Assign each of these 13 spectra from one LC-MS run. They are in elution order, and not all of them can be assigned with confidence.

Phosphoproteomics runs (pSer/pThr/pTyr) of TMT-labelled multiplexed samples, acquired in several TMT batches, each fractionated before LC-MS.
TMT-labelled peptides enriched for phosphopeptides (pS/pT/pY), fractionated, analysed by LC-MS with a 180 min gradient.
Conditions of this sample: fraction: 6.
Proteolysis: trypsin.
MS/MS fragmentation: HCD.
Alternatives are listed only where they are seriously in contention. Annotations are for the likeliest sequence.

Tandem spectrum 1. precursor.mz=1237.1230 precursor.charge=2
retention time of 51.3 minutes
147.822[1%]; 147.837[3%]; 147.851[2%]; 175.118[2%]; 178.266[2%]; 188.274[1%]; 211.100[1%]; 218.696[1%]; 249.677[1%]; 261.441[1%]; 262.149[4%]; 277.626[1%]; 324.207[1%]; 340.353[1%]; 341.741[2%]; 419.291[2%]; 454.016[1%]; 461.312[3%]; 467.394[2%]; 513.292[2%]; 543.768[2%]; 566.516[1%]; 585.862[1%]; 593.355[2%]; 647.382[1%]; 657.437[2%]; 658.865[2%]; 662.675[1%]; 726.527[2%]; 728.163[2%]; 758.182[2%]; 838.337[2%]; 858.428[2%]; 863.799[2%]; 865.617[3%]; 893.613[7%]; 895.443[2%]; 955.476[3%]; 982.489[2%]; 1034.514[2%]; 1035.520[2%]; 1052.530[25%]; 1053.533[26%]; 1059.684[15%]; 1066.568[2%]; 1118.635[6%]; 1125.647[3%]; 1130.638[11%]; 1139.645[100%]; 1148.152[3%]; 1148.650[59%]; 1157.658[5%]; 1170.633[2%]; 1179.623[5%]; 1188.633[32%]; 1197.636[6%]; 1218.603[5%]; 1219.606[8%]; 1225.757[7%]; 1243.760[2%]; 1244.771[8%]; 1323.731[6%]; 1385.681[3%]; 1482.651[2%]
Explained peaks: {"y1+": 175.12, "y2+": 262.15, "b1+": 461.31, "y8+": 858.43, "a2+": 865.62, "b2+": 893.61, "y9+": 955.48, "y10-H2O+": 1034.51, "y10-H2O+ iso1": 1035.52, "y10+": 1052.53, "y10+ iso1": 1053.53, "b4-H3PO4+": 1059.68, "b4-H2O+": 1139.65, "b4+": 1157.66, "y12-H3PO4+": 1218.60, "y12-H3PO4+ iso1": 1219.61, "b6-H3PO4+": 1323.73, "y14-H3PO4+": 1482.65}
Candidates:
1. [TMTpro]-RK[TMTpro]PS[Phospho]PS[Phospho]PPPPTATESR - 98%
Calculated mass: 2472.2424 Da
Matched intensity: 53%
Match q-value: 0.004
Neutral mass: 2472.231 Da

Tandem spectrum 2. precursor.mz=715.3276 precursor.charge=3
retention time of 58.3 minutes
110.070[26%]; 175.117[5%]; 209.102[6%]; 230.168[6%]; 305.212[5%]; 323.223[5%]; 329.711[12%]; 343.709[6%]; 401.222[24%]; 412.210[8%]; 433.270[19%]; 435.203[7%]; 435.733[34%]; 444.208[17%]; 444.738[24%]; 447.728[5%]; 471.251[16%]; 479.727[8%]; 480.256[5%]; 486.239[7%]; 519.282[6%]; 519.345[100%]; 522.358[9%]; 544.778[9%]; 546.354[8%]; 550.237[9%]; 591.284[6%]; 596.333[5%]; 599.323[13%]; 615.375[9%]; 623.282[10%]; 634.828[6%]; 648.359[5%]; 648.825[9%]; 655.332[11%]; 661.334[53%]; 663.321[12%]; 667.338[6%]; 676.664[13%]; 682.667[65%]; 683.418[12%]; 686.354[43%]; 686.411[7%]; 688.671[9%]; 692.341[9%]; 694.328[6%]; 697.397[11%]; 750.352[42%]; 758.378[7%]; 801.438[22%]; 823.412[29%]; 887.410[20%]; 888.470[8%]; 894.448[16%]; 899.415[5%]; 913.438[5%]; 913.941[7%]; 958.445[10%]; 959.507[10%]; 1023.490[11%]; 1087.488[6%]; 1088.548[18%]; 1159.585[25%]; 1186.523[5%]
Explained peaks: {"immonium H": 110.07, "y1+": 175.12, "internal-AH": 209.10, "tag ion": 305.21, "y7-CH4SO++": 412.21, "b1+": 433.27, "y7-H2O++": 435.20, "y7++": 444.21, "y8-CH4SO++": 447.73, "y8++": 479.73, "y4-CH4SO+": 486.24, "b2+": 546.35, "y4+": 550.24, "y11-CH4SO++": 591.28, "y5-CH4SO+": 599.32, "b3-H3PO4+": 615.38, "y11++": 623.28, "b10-H3PO4++": 648.83, "y5+": 663.32, "parent-H3PO4+++": 682.67, "y6-CH4SO+": 686.35, "b4-H3PO4+": 686.41, "b11-H3PO4++": 692.34, "y6+": 750.35, "b5-H3PO4+": 801.44, "y7-CH4SO+": 823.41, "y7+": 887.41, "b6-H3PO4+": 888.47, "y8-CH4SO+": 894.45, "b5+": 899.42, "y8+": 958.45, "b7-H3PO4+": 959.51, "y9-CH4SO+": 1023.49, "y9+": 1087.49, "b8-H3PO4+": 1088.55, "b9-H3PO4+": 1159.59, "b8+": 1186.52}
Candidates:
1. [TMTpro]-QLS[Phospho]ADSAEAHSLNM[Oxidation]NR - 98%
Calculated mass: 2142.9690 Da
Matched intensity: 57%
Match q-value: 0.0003
Neutral mass: 2142.961 Da

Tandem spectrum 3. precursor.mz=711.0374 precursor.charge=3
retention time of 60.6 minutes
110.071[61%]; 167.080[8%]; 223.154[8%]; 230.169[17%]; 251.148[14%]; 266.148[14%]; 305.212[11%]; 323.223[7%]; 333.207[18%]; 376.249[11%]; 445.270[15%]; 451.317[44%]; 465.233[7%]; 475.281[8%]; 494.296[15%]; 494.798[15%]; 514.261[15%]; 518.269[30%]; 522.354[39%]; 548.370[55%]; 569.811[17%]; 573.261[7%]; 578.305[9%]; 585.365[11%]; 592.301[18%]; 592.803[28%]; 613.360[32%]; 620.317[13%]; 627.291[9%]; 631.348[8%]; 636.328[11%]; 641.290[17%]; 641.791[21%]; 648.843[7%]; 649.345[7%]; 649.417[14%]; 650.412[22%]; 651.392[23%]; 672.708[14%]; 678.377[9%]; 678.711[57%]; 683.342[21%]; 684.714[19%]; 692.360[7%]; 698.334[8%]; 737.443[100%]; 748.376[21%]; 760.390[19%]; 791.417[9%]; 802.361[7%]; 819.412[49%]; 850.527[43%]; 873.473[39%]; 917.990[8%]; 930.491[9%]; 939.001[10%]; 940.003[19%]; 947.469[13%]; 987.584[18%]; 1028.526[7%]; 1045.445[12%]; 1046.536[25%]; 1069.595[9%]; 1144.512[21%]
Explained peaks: {"immonium H": 110.07, "tag ion": 305.21, "y1+": 451.32, "b2-H3PO4+": 475.28, "y6++": 494.30, "y6++ iso1": 494.80, "y2+": 522.35, "b2+": 573.26, "b8-H3PO4++": 592.30, "b8++": 641.29, "b8++ iso1": 641.79, "b9-H3PO4++": 648.84, "b9-H3PO4++ iso1": 649.35, "y3+": 650.41, "parent-H3PO4+++": 678.38, "b10-H3PO4++": 692.36, "y4+": 737.44, "b4+": 802.36, "y5+": 850.53, "b6-H3PO4+": 947.47, "y6+": 987.58, "b6+": 1045.45, "b7-H3PO4+": 1046.54, "b7+": 1144.51}
Candidates:
1. [TMTpro]-TS[Phospho]TQENVHLSQAK[TMTpro] - 65%
2. [TMTpro]-T[Phospho]STQENVHLSQAK[TMTpro] - 30%
Neutral mass: 2130.090 Da

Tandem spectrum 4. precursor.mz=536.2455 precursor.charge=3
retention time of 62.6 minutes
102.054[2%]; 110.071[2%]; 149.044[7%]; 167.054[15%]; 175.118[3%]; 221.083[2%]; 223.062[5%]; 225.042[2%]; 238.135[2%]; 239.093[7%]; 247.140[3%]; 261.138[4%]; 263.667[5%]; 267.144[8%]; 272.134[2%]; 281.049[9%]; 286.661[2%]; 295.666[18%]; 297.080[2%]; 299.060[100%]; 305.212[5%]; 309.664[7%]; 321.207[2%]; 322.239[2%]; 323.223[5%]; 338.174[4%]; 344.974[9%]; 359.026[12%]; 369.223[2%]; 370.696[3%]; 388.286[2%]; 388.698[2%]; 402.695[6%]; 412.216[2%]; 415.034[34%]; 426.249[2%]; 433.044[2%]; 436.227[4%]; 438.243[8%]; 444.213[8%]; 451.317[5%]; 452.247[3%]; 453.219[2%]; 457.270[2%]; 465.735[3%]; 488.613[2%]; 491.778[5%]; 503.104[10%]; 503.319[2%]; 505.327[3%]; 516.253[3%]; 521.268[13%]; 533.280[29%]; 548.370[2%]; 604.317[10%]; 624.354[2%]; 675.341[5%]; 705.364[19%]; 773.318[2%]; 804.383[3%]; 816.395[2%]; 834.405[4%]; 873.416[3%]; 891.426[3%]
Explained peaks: {"immonium E": 102.05, "y1+": 175.12, "y4++": 267.14, "y2-NH3+": 272.13, "tag ion": 305.21, "y3+": 436.23, "b1+": 452.25, "y4-NH3+": 516.25, "b2-H3PO4+": 521.27, "y4+": 533.28, "y5+": 604.32, "b4-H3PO4+": 675.34, "y6+": 705.36, "b4+": 773.32, "b5-H3PO4+": 804.38, "y7-H2O+": 816.40, "y7+": 834.41, "y8-H2O+": 873.42, "y8+": 891.43}
Candidates:
1. [TMTpro]-M[Oxidation]S[Phospho]PGETAPFNR - 99%
Calculated mass: 1605.7183 Da
Matched intensity: 27%
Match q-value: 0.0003
Neutral mass: 1605.715 Da

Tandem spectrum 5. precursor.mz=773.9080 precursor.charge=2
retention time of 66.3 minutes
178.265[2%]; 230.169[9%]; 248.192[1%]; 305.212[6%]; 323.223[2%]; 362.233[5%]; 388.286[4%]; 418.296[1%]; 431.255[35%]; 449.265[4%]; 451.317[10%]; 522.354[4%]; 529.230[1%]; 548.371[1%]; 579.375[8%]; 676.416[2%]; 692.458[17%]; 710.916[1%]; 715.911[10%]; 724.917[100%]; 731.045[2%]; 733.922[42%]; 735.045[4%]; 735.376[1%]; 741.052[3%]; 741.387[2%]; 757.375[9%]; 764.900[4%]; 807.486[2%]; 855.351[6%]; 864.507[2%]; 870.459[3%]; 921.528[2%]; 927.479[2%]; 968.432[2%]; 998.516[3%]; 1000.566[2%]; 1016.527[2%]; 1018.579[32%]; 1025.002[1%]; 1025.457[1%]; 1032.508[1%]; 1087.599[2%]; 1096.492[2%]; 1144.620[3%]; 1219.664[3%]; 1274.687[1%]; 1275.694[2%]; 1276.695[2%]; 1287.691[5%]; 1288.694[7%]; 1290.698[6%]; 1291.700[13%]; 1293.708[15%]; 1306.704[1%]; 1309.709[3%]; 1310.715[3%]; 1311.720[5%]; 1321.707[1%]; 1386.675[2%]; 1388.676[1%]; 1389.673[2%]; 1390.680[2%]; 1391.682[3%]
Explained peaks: {"tag ion": 305.21, "b1+": 362.23, "b2-H3PO4+": 431.26, "y1+": 451.32, "y2+": 522.35, "b2+": 529.23, "y3+": 579.38, "y4+": 692.46, "parent-H3PO4++": 724.92, "b6-H3PO4+": 757.38, "parent-H2O++": 764.90, "y5+": 807.49, "b6+": 855.35, "y6+": 864.51, "b7-H3PO4+": 870.46, "y7+": 921.53, "b8-H3PO4+": 927.48, "b7+": 968.43, "b9-H3PO4+": 998.52, "y8-H2O+": 1000.57, "y8+": 1018.58, "b8+": 1025.46, "y9-H3PO4+": 1087.60, "b9+": 1096.49}
Candidates:
1. [TMTpro]-GS[Phospho]PGGDLGAK[TMTpro] - 99%
Calculated mass: 1545.8049 Da
Matched intensity: 60%
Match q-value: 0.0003
Neutral mass: 1545.801 Da

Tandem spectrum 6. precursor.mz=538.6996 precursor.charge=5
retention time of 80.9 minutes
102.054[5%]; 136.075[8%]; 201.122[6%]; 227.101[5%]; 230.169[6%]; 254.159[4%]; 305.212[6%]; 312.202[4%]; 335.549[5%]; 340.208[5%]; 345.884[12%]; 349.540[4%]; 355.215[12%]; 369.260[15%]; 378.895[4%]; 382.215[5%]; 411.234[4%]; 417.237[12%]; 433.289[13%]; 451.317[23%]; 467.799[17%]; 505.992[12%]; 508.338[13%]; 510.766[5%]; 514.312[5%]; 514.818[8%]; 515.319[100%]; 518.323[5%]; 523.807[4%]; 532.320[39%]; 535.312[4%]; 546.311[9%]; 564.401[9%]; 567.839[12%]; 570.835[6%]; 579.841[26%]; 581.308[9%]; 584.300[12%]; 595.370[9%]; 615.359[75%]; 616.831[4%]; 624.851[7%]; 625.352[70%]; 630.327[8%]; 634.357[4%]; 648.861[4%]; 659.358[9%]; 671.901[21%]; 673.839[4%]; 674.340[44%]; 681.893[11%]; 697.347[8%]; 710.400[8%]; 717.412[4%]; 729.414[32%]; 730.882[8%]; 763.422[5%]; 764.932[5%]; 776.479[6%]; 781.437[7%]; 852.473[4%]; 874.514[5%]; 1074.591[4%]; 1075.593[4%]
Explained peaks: {"immonium E": 102.05, "internal-EP": 227.10, "internal-PR": 254.16, "tag ion": 305.21, "b1++": 369.26, "b2++": 433.29, "y1+": 451.32, "b3-H3PO4++": 467.80, "y6++": 515.32, "b4-H3PO4++": 532.32, "y2+": 564.40, "b5-H3PO4++": 567.84, "y7-H2O++": 570.84, "y7++": 579.84, "b4++": 581.31, "y8++": 615.36, "b5++": 616.83, "b6-H3PO4++": 625.35, "y9++": 671.90, "b6++": 674.34, "b7-H3PO4++": 681.89, "b8-H3PO4++": 717.41, "y10++": 729.41, "b7++": 730.88, "y11++": 764.93, "y4+": 776.48}
Candidates:
1. [TMTpro]-K[TMTpro]QS[Phospho]EADLAEPRPDLK[TMTpro] - 99%
Calculated mass: 2688.4669 Da
Matched intensity: 69%
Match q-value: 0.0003
Neutral mass: 2688.462 Da

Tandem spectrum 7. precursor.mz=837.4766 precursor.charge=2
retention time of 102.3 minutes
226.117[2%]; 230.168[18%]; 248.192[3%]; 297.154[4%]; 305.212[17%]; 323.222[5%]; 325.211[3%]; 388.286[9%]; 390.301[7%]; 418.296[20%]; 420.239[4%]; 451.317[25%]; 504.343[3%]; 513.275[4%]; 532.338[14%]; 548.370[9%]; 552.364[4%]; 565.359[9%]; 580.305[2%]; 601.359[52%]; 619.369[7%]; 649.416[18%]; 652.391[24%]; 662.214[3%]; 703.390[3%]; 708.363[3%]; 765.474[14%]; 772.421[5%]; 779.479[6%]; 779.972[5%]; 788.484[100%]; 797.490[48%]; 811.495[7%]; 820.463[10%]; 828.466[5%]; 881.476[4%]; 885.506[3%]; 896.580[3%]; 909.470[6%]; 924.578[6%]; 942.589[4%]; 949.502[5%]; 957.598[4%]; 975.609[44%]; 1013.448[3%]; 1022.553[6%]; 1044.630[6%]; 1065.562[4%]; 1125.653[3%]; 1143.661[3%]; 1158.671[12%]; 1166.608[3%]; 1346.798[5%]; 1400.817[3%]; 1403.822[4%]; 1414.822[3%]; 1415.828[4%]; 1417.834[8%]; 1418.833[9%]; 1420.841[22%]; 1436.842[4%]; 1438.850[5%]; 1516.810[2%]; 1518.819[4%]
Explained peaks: {"tag ion": 305.21, "a1+": 390.30, "b1+": 418.30, "y1+": 451.32, "a2+": 504.34, "b2+": 532.34, "y2+": 565.36, "b3-H3PO4+": 601.36, "y3+": 652.39, "y4+": 765.47, "parent-H3PO4++": 788.48, "b5-H3PO4+": 811.50, "parent-H2O++": 828.47, "a5+": 881.48, "b5+": 909.47, "b6-H3PO4+": 924.58, "y6-H2O+": 957.60, "y6+": 975.61, "b6+": 1022.55, "y7-H3PO4+": 1044.63, "b8-H3PO4+": 1125.65, "y8-H3PO4+": 1158.67}
Candidates:
1. [TMTpro]-LNS[Phospho]PLLSNK[TMTpro] - 99%
Calculated mass: 1672.9410 Da
Matched intensity: 58%
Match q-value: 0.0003
Neutral mass: 1672.939 Da

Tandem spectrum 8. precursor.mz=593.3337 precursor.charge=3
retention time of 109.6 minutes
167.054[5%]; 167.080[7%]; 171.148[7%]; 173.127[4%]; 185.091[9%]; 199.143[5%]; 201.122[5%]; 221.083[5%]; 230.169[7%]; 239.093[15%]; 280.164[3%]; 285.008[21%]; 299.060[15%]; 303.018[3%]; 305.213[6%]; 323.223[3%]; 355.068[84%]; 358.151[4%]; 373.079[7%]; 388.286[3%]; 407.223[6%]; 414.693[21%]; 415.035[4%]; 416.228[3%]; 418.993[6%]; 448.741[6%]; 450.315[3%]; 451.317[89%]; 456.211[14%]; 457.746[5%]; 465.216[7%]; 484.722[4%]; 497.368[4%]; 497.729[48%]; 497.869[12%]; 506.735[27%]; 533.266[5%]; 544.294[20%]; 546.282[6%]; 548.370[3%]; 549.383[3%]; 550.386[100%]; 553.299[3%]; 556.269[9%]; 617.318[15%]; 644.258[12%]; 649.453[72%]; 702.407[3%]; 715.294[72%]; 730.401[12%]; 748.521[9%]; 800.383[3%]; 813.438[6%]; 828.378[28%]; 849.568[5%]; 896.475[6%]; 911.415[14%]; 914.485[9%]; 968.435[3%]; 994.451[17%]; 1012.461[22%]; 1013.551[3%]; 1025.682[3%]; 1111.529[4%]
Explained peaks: {"internal-VV-CO": 171.15, "internal-TV-CO": 173.13, "internal-VV": 199.14, "internal-TV": 201.12, "tag ion": 305.21, "y1+": 451.32, "b3-H3PO4+": 546.28, "y2+": 550.39, "b4-H3PO4+": 617.32, "b3+": 644.26, "y3+": 649.45, "b4+": 715.29, "b5-H3PO4+": 730.40, "y4+": 748.52, "a5+": 800.38, "b5+": 828.38, "y5+": 849.57, "b6-H2O+": 911.42, "b7-H2O+": 1012.46, "b8-H2O+": 1111.53}
Candidates:
1. [TMTpro]-S[Phospho]GDALTTVVVK[TMTpro] - 95%
Calculated mass: 1776.9884 Da
Matched intensity: 52%
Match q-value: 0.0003
Neutral mass: 1776.979 Da

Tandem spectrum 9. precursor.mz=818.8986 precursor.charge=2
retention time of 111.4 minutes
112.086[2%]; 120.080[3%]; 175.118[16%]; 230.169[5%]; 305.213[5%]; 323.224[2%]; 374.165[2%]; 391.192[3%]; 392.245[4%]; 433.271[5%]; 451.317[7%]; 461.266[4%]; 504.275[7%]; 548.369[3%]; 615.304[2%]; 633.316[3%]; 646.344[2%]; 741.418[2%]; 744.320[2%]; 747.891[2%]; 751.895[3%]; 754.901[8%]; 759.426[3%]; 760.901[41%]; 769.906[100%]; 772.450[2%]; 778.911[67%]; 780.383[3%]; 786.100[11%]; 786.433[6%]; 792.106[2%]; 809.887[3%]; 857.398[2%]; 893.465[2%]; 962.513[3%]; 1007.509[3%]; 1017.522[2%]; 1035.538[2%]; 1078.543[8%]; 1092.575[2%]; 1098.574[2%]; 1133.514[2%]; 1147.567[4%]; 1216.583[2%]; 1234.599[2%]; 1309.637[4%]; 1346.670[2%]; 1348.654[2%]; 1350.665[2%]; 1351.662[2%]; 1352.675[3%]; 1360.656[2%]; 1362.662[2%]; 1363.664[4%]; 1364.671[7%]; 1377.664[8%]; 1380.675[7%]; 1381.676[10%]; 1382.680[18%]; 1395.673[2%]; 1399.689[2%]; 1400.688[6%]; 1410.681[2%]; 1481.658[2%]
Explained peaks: {"immonium R-NH3": 112.09, "immonium F": 120.08, "y1+": 175.12, "tag ion": 305.21, "y3-NH3+": 374.17, "y3+": 391.19, "b1+": 392.25, "b2-H3PO4+": 461.27, "y4+": 504.28, "y5-H2O+": 615.30, "y5+": 633.32, "b4-H3PO4+": 646.34, "b4+": 744.32, "b5-H3PO4+": 759.43, "parent-H3PO4++": 769.91, "y6+": 780.38, "parent-H2O++": 809.89, "b5+": 857.40, "y7+": 893.47, "y8+": 1007.51, "b7-H3PO4+": 1035.54, "y9+": 1078.54, "b7+": 1133.51, "y10-H3PO4+": 1147.57}
Candidates:
1. [TMTpro]-SS[Phospho]ANLFEITDR - 98%
Calculated mass: 1635.7830 Da
Matched intensity: 42%
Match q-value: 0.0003
Neutral mass: 1635.783 Da

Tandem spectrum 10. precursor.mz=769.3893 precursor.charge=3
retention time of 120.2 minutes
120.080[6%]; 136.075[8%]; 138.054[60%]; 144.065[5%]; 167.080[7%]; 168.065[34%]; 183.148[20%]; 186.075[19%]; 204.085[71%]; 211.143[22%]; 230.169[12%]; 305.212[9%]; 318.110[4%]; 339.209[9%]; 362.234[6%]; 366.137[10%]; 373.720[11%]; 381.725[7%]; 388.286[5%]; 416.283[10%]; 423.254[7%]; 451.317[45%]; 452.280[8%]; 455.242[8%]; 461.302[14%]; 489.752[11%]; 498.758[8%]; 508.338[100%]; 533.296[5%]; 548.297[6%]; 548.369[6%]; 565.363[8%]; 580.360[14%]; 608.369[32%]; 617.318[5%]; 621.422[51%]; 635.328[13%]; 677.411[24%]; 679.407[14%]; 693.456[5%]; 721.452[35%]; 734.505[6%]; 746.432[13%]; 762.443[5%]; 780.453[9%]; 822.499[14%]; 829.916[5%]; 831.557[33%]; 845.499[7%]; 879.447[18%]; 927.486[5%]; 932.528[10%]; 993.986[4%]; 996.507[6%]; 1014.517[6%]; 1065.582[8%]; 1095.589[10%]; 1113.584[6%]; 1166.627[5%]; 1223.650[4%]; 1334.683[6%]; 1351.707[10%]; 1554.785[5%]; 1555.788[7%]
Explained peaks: {"immonium F": 120.08, "immonium Y": 136.08, "tag ion": 305.21, "y3++": 339.21, "y4-H3PO4++": 373.72, "y5-H3PO4++": 423.25, "y1+": 451.32, "b1+": 452.28, "y7-H3PO4++": 548.30, "b2+": 565.36, "y2+": 580.36, "y3+": 677.41, "b3+": 679.41, "y4-H3PO4+": 746.43, "b4-H2O+": 762.44, "b4+": 780.45, "y5-H3PO4+": 845.50, "b5+": 927.49, "y6-H3PO4+": 932.53, "b6-H2O+": 996.51, "b6+": 1014.52, "b7+": 1113.58}
Candidates:
1. [TMTpro]-FLNTM[Oxidation]SVYSVS[Phospho]PEK[TMTpro] - 99%
Calculated mass: 2305.1562 Da
Matched intensity: 25%
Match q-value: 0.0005
Neutral mass: 2305.146 Da

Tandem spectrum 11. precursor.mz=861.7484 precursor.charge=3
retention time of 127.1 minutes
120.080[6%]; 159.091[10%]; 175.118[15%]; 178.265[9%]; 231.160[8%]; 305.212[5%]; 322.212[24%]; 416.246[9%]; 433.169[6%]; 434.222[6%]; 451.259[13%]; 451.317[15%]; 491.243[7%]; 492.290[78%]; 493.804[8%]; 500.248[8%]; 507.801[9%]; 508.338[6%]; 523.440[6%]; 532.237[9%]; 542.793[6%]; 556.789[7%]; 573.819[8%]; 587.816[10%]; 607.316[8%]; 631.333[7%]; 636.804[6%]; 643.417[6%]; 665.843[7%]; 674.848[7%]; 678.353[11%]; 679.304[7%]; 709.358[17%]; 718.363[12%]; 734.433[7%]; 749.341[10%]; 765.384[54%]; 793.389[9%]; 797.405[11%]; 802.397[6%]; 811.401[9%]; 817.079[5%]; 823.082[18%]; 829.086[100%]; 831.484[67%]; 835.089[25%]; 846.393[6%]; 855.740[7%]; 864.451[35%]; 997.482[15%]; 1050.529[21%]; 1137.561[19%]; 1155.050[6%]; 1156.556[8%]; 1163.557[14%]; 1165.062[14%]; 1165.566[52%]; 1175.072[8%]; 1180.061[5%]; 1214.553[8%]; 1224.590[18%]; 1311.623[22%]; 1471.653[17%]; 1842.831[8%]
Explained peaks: {"immonium F": 120.08, "immonium W": 159.09, "y1+": 175.12, "b1++": 231.16, "tag ion": 305.21, "b3-H3PO4++": 322.21, "b5-H2O++": 434.22, "b6-H3PO4++": 451.26, "b6-H2O++": 491.24, "y4+": 492.29, "b6++": 500.25, "b7-H3PO4++": 507.80, "b7++": 556.79, "b8-H3PO4++": 587.82, "y5+": 607.32, "b9-H3PO4++": 631.33, "b8++": 636.80, "b3-H3PO4+": 643.42, "b10-H3PO4++": 674.85, "y6+": 678.35, "b11-H3PO4++": 718.36, "y7+": 765.38, "b12-H3PO4++": 811.40, "parent-H3PO4+++": 829.09, "parent-H2O+++": 855.74, "y8+": 864.45, "b16-H3PO4++": 997.48, "y9+": 1050.53, "y10+": 1137.56, "y11+": 1224.59, "y12+": 1311.62, "y13+": 1471.65, "y17+": 1842.83}
Candidates:
1. [TMTpro]-RLS[Phospho]GSNLC[Carbamidomethyl]SSSWVSADGFLR - 95%
Calculated mass: 2582.2273 Da
Matched intensity: 60%
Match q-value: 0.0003
Neutral mass: 2582.223 Da

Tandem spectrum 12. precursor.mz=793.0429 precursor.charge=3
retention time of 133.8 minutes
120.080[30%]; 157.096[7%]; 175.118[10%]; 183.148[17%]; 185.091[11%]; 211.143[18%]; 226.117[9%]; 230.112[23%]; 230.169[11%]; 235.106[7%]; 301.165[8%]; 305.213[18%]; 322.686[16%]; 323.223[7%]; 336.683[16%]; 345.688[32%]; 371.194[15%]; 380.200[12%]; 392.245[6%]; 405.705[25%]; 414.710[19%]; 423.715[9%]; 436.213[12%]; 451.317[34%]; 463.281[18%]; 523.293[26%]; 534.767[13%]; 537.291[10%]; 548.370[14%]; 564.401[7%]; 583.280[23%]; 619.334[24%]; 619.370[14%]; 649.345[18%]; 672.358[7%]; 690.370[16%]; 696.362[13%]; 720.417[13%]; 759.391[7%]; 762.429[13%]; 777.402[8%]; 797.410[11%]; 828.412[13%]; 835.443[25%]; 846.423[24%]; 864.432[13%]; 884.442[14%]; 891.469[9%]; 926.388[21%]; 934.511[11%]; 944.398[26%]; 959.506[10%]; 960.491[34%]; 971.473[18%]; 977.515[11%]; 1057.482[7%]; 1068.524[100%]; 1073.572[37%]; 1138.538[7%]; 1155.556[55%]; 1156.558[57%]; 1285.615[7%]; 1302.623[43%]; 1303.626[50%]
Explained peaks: {"immonium F": 120.08, "y1+": 175.12, "tag ion": 305.21, "b1+": 392.25, "y4+": 436.21, "b2+": 463.28, "y10++": 534.77, "y5+": 583.28, "b4-H3PO4+": 619.33, "b5-H3PO4+": 690.37, "y6+": 696.36, "b6-H3PO4+": 777.40, "y7+": 797.41, "b7-H3PO4+": 864.43, "y8+": 884.44, "b7-H2O+": 944.40, "y9+": 971.47, "b8-H3PO4+": 977.52, "b8-H2O+": 1057.48, "y10+": 1068.52, "y11-NH3+": 1138.54, "y11+": 1155.56, "y11+ iso1": 1156.56, "y12+": 1302.62, "y12+ iso1": 1303.63}
Candidates:
1. [TMTpro]-SASS[Phospho]ASSLFSPSSTLFSSSR - 50%
2. [TMTpro]-SAS[Phospho]SASSLFSPSSTLFSSSR - 45%
Neutral mass: 2376.107 Da

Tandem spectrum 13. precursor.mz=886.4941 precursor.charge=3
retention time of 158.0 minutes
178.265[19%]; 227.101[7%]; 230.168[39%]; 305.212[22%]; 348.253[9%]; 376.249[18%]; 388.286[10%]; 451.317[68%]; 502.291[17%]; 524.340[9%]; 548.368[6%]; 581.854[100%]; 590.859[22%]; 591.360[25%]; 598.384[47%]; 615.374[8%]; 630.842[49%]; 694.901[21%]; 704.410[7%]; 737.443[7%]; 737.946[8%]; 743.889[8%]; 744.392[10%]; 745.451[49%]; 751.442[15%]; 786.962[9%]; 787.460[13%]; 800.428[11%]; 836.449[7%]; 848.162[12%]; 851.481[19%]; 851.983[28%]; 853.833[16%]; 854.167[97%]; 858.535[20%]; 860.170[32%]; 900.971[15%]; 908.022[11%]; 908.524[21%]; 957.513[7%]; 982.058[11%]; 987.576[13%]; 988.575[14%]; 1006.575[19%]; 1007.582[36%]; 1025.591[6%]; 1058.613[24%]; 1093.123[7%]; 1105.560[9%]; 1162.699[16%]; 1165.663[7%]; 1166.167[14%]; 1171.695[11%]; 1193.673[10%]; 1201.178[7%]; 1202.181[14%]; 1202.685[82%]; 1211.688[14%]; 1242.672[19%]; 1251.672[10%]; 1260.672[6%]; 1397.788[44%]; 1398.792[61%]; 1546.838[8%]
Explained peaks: {"internal-PE": 227.10, "tag ion": 305.21, "a1+": 348.25, "b1+": 376.25, "y1+": 451.32, "b3-H3PO4+": 502.29, "b5-H3PO4++": 524.34, "b6-H3PO4++": 581.85, "y2+": 598.38, "b4-H3PO4+": 615.37, "b6++": 630.84, "b8-H3PO4++": 694.90, "b8++": 743.89, "b8++ iso1": 744.39, "y3+": 745.45, "b9-H3PO4++": 751.44, "b10-H3PO4++": 786.96, "b10-H3PO4++ iso1": 787.46, "b9++": 800.43, "b11-H3PO4++": 851.48, "b11-H3PO4++ iso1": 851.98, "parent-H3PO4+++": 853.83, "y4+": 858.54, "b12-H3PO4++": 908.02, "b12-H3PO4++ iso1": 908.52, "y5+": 987.58, "y5+ iso1": 988.58, "y6+": 1058.61, "b6-H3PO4+": 1162.70, "y7+": 1171.70, "b6-H2O+": 1242.67, "b6+": 1260.67, "y9+": 1397.79, "y9+ iso1": 1398.79}
Candidates:
1. [TMTpro]-AGS[Phospho]LK[TMTpro]DPEIAELFFK[TMTpro] - 98%
Calculated mass: 2656.4699 Da
Matched intensity: 59%
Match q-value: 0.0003
Neutral mass: 2656.460 Da